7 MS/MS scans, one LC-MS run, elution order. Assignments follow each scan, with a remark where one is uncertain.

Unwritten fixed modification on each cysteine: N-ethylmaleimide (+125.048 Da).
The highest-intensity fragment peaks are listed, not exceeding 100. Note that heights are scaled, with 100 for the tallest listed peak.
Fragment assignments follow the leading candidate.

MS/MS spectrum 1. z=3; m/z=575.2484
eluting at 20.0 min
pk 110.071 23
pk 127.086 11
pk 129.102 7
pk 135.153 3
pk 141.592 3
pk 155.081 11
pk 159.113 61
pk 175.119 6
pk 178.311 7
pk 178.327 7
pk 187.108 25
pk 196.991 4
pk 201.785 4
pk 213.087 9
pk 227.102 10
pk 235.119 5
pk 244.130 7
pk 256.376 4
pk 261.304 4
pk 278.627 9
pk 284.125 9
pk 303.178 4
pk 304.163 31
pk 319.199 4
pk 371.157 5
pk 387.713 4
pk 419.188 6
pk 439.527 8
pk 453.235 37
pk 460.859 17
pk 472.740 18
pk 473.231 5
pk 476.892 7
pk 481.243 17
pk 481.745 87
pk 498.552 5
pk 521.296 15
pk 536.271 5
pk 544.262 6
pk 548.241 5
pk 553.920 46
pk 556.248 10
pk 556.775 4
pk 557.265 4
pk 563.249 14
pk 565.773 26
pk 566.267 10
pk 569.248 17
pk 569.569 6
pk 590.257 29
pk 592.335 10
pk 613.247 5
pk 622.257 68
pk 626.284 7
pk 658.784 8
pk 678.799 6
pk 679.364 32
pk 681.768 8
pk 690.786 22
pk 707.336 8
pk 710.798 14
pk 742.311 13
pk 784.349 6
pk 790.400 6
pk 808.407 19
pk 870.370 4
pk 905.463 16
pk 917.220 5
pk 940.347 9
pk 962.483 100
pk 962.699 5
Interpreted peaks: 110.071 (imm(H)); 175.119 (y1); 213.087 (b2-H2O); 278.627 (y4(2+)); 304.163 (y2); 419.188 (y3); 460.859 (y11(3+)); 481.243 (b4); 498.552 (y12(3+)); 553.920 (prec-CH4SO(3+)); 556.248 (y4); 569.248 (prec-H2O(3+)); 569.569 (prec-NH3(3+)); 590.257 (y10-CH4SO(2+)); 613.247 (y10-H2O(2+)); 622.257 (y10(2+)); 658.784 (y11-CH4SO(2+)); 690.786 (y11(2+)); 707.336 (b6); 710.798 (b12(2+)); 742.311 (y6); 870.370 (y7)
Best hit: [Acetyl]-STLHPEM[Oxidation]QGEHDER (99%)
Calculated monoisotopic mass: 1722.7268 Da
Intensity explained: 35%
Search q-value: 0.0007
Taxon: Rhodotorula toruloides
Neutral mass: 1722.723 Da

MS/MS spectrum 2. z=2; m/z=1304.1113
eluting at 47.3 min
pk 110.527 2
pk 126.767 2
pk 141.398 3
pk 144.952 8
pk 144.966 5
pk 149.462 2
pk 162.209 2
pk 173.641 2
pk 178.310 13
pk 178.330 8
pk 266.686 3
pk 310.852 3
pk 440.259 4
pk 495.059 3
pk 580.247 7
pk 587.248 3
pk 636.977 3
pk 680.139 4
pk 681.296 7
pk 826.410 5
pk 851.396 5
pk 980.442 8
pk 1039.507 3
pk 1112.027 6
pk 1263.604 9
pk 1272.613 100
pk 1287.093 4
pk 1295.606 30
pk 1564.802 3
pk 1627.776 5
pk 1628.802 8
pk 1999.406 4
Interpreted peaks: 440.259 (y4); 580.247 (b5); 681.296 (b6); 826.410 (y9); 851.396 (b8); 980.442 (b9); 1295.606 (prec-NH3(2+)); 1627.776 (y17)
Best hit: [Acetyl]-TQNGHTGLEGPM[Oxidation]SSLNVNGGSAPAPR (60%); else another sequence or form (40%)
Neutral mass: 2606.208 Da

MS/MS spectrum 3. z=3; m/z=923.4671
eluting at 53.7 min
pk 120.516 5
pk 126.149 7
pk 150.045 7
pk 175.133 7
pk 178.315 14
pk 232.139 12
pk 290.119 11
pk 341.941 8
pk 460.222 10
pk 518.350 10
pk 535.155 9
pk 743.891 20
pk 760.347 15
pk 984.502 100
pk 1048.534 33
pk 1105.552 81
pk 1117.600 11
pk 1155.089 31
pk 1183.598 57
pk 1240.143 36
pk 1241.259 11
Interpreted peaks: 232.139 (y2); 290.119 (b3); 460.222 (b5); 743.891 (y14(2+)); 984.502 (y18(2+)); 1048.534 (y20(2+)); 1105.552 (y21(2+)); 1155.089 (y22(2+)); 1183.598 (y23(2+)); 1240.143 (y24(2+))
Best hit: AAM[Oxidation]LGVNGAPQQQPQVATGVSFRPDGR (90%)
Calculated monoisotopic mass: 2767.3824 Da
Intensity explained: 79%
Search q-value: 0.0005
Taxon: Rhodotorula toruloides
Neutral mass: 2767.379 Da

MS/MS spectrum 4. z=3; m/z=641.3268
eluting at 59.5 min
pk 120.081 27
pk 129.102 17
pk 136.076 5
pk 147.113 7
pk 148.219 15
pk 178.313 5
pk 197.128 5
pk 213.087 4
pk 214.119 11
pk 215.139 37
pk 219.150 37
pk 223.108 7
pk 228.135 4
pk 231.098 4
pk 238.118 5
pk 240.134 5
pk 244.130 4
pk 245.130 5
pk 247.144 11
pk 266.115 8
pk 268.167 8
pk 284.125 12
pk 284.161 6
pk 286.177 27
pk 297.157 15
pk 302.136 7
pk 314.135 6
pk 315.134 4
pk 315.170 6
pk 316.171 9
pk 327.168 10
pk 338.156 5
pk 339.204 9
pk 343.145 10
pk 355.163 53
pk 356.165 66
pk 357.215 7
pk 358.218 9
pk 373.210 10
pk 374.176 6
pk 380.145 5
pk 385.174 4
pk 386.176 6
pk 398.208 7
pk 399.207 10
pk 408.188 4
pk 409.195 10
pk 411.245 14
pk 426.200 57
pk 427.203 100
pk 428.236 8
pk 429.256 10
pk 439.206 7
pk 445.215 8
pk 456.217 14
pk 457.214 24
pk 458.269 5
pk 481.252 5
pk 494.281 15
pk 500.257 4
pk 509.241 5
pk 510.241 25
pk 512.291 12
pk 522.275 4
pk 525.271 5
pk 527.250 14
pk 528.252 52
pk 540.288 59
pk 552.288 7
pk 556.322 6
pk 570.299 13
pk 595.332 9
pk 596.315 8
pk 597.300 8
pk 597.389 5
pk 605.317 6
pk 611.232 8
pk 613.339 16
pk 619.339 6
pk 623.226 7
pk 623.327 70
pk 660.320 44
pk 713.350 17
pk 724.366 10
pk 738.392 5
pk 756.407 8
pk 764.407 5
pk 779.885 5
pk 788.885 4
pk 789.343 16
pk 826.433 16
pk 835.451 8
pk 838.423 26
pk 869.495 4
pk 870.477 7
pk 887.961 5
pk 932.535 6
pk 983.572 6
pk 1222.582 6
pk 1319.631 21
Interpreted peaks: 120.081 (imm(F)); 129.102 (y1-H2O); 147.113 (y1); 219.150 (a2); 247.144 (b2); 339.204 (int(VEK-H2O)); 357.215 (int(VEK)); 373.210 (y3); 427.203 (y7(2+)); 660.320 (y13(2+)); 724.366 (y14(2+)); 738.392 (y6); 779.885 (y15-H2O(2+)); 788.885 (y15(2+)); 838.423 (y16(2+)); 887.961 (y17(2+)); 1222.582 (y12); 1319.631 (y13)
Best hit: FVVEKPPAGSGDFFAPEK (99%)
Calculated monoisotopic mass: 1920.9622 Da
Intensity explained: 25%
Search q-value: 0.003
Neutral mass: 1920.959 Da

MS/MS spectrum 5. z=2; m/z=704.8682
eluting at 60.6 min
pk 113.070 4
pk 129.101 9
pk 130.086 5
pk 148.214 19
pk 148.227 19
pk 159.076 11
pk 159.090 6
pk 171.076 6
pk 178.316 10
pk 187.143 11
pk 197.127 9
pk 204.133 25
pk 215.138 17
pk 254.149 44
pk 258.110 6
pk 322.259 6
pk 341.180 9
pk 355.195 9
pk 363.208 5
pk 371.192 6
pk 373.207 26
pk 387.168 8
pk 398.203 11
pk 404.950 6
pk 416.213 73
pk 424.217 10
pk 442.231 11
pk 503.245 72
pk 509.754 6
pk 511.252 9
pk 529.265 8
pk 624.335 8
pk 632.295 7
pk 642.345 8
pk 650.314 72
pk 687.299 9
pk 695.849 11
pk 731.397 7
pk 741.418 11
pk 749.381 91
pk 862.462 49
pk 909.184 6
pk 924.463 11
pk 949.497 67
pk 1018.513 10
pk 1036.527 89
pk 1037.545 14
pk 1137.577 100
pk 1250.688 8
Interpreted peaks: 129.101 (y1-H2O); 130.086 (y1-NH3); 159.076 (b2); 187.143 (int(TI-CO)); 197.127 (int(TI-H2O)); 204.133 (y2); 215.138 (int(TI)); 254.149 (b3-H2O); 355.195 (b4-H2O); 373.207 (b4); 398.203 (y4-H2O); 416.213 (y4); 442.231 (b5-H2O); 503.245 (y5); 529.265 (b6-H2O); 642.345 (b7-H2O); 650.314 (y6); 741.418 (b8-H2O); 749.381 (y7); 862.462 (y8); 949.497 (y9); 1018.513 (y10-H2O); 1036.527 (y10); 1137.577 (y11)
Best hit: GTITSSIVFSPDGK (99%)
Calculated monoisotopic mass: 1407.7246 Da
Intensity explained: 80%
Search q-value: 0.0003
Neutral mass: 1407.722 Da

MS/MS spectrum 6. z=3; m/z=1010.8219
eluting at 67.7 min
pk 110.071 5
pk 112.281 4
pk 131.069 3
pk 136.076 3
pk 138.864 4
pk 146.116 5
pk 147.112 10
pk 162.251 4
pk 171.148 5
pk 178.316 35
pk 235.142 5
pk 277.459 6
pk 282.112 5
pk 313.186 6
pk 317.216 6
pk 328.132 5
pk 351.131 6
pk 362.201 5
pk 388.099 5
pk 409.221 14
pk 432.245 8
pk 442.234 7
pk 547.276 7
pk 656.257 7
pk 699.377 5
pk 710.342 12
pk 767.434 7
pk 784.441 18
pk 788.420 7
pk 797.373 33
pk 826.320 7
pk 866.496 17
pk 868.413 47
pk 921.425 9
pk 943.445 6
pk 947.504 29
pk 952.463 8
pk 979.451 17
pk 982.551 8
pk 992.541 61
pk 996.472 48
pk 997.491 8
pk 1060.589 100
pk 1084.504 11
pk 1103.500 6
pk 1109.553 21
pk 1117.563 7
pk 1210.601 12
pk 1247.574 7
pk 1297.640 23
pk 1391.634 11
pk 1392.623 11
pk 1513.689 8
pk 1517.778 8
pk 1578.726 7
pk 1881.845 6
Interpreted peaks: 110.071 (imm(H)); 136.076 (imm(Y)); 147.112 (y1); 235.142 (a2); 317.216 (y3); 432.245 (y4); 547.276 (y5); 710.342 (y6); 784.441 (b7); 797.373 (y7); 868.413 (y8); 947.504 (b8); 952.463 (b18-H2O(2+)); 979.451 (y9-NH3); 996.472 (y9); 1060.589 (b9); 1109.553 (y10); 1117.563 (b21(2+)); 1210.601 (y11); 1297.640 (y12); 1513.689 (y14); 1517.778 (b14)
Best hit: VYVVSHVYLPDSSASESTIQASYDDAVK (99%)
Calculated monoisotopic mass: 3029.4506 Da
Intensity explained: 57%
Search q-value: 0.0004
Taxon: Rhodotorula toruloides
Neutral mass: 3029.444 Da

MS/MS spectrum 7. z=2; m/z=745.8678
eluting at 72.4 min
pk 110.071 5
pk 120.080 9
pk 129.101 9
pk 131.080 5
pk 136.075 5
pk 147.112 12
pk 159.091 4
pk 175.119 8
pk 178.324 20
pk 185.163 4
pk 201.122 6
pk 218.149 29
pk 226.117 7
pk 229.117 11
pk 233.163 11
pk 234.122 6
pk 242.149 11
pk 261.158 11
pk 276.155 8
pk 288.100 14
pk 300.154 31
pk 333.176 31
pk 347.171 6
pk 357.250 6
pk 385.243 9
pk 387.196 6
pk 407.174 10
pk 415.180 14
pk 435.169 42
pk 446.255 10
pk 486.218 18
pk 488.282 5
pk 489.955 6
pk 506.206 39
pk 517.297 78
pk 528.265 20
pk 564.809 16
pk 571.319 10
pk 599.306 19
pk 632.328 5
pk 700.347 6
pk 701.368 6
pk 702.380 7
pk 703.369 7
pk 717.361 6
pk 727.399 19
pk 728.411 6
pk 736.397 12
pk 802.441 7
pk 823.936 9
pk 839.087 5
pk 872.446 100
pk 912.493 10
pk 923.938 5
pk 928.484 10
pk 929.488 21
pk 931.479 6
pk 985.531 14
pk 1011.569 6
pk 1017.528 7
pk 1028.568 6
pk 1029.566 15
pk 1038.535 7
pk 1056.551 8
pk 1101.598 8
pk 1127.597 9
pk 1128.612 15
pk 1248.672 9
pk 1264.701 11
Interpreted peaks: 120.080 (imm(F)); 129.101 (y1-H2O); 147.112 (y1); 201.122 (y2-NH3); 218.149 (y2); 288.100 (b2); 407.174 (a3); 435.169 (b3); 488.282 (y5); 506.206 (b4); 872.446 (y9); 985.531 (y10)
Best hit: [Acetyl]-MNFAIPASEQAAAK (99%)
Calculated monoisotopic mass: 1489.7235 Da
Intensity explained: 31%
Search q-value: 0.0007
Neutral mass: 1489.721 Da

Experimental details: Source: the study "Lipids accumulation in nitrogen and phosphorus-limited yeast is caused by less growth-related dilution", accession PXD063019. The study covers Yarrowia lipolytica and Rhodotorula toruloides. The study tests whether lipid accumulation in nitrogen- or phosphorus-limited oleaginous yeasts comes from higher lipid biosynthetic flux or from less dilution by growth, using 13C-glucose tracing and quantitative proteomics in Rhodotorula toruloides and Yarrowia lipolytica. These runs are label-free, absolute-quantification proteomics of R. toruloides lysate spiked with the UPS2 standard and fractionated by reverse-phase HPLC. The sample: strain: IFO0880; material: cells; method: label-free data-dependent acquisition, Orbitrap Fusion Lumos. Digestion enzyme: trypsin. For these spectra the fragmentation method was HCD.